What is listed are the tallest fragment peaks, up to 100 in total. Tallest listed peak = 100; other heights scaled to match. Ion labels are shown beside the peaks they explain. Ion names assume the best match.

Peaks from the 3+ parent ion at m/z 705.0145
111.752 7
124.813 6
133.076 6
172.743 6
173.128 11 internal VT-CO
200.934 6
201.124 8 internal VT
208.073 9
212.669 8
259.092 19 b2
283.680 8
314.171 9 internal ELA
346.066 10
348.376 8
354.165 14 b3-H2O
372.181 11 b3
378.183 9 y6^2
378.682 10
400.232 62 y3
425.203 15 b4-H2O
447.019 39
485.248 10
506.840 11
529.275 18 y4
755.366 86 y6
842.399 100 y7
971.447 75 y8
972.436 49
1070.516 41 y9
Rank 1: Q(deam)ELAELTGVTVESPEEPQR, fairly confident
Precursor mass error: -0.3 ppm; Stretches of unproven order: Q1-E2, A4-T10, P14-E15, P17-R19

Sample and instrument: Taxon: Homo sapiens. Which fragmentation method? HCD.